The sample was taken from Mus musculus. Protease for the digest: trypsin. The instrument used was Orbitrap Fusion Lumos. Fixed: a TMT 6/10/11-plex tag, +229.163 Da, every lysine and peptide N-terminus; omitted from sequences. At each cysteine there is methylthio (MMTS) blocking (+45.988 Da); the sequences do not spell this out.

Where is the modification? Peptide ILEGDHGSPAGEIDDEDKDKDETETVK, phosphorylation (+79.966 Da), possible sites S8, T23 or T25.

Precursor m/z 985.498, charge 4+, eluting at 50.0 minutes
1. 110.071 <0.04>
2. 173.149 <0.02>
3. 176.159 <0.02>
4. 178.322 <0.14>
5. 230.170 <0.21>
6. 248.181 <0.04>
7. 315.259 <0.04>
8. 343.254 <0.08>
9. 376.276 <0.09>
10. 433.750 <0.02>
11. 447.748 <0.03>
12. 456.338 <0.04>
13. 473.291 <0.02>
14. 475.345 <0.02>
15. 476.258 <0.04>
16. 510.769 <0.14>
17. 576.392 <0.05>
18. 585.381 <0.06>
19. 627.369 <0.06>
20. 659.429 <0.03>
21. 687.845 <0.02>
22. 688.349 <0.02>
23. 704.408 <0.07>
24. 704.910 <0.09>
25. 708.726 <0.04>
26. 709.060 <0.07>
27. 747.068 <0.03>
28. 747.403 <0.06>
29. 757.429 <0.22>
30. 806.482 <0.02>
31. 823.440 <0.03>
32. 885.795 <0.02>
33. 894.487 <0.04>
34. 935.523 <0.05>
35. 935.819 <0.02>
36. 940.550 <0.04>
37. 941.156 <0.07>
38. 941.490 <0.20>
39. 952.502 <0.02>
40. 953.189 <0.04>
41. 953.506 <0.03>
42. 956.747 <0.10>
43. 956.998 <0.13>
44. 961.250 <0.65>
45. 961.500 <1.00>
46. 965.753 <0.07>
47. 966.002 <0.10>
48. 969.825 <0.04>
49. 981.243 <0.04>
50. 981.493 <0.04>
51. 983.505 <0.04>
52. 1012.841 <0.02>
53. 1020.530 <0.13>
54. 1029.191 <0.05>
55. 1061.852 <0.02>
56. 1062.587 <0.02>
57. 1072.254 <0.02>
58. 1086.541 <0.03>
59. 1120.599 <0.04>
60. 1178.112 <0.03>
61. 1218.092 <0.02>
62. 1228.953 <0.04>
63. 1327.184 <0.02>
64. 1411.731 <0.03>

With the modification at S8, the peptide reads ILEGDHGS(ph)PAGEIDDEDKDKDETETVK. y10^3 at 627.369, y8^2 at 704.408 and y19^3 at 941.156 will fit S8 but will not fit T23. The observation of y10^3 at 627.369, y8^2 at 704.408 and y19^3 at 941.156 is consistent with S8 and inconsistent with T25.

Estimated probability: 99%
Fragment assignments: imm H (110.07); intact tag (230.17); a1 (315.26); b1 (343.25); y1 (376.28); b6^2 (447.75); b2 (456.34); y2 (475.35); b7^2 (476.26); b8-98^2 (510.77); y3 (576.39); b3 (585.38); y10^3 (627.37); b12-98^2 (687.85); b12-98^2 M+1 (688.35); y8^2 (704.41); y8^2 M+1 (704.91); y12^3 (708.73); y12^3 M+1 (709.06); y13^3 (747.07); y13^3 M+1 (747.40); b5 (757.43); y5 (806.48); b6 (894.49); y6 (935.52); y10^2 (940.55); y19^3 (941.16); y19^3 M+1 (941.49); precursor-17^4 (981.24); precursor-17^4 M+1 (981.49); b8-98 (1020.53); y12^2 (1062.59); y17^2 (1327.18)